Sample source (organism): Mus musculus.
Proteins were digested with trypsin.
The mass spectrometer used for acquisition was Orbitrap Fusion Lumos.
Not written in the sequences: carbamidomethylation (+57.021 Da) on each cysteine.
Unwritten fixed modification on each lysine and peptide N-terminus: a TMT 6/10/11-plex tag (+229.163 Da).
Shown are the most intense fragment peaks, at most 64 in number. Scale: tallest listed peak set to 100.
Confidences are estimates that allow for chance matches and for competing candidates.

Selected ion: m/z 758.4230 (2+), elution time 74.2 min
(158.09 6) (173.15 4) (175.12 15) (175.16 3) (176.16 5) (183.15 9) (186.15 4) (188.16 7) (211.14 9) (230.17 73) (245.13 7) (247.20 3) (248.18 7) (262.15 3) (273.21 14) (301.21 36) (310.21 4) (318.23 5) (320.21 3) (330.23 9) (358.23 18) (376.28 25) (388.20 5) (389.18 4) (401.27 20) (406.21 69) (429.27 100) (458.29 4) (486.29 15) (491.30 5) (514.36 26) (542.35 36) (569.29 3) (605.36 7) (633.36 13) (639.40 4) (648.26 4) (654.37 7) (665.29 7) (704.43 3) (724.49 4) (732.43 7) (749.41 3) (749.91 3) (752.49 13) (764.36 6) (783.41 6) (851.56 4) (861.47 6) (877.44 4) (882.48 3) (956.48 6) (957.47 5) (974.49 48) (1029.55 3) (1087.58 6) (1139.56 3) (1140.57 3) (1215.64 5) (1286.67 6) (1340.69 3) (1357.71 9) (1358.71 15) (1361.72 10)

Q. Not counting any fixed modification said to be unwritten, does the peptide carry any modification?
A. The answer is yes: deamidation on N9.

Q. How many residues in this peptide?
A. A total of 13 residues.

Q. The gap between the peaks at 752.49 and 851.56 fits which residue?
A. gap=99.07; residue=valine (V); residue mass=99.07

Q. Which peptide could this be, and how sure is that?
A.
1. AQIPIVGSN(deam)GSSR | very high

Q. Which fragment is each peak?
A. 429.27 (b2), 230.17 (intact tag), 406.21 (y4), 974.49 (y10), 542.35 (b3), 301.21 (b1), 514.36 (a3), 401.27 (a2), 175.12 (y1), 273.21 (a1), 752.49 (b5), 183.15 (int(IP-CO)), 211.14 (int(IP)), 665.29 (y7), 245.13 (y2-NH3), 158.09 (y1-NH3), 1087.58 (y11), 764.36 (y8), 956.48 (y10-H2O), 957.47 (y10-NH3), 388.20 (y4-H2O), 1215.64 (y12), 724.49 (a5), 389.18 (y4-NH3), 648.26 (y7-NH3), 310.21 (int(PIV)), 851.56 (b6), 639.40 (b4), 877.44 (y9), 749.91 (precursor-NH3 2+), 569.29 (int(PIVGSN(deam))), 262.15 (y2), 749.41 (precursor-H2O 2+)

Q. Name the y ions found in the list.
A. y1, y2, y4, y7, y8, y9, y10, y11 and y12.

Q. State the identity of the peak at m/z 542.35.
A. The annotation at m/z 542.35 is b3, which stands for the first 3 residues (AQI), charge 1+.

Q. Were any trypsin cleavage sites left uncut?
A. No site was missed.

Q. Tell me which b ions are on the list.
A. b1, b2, b3, b4, b5 and b6.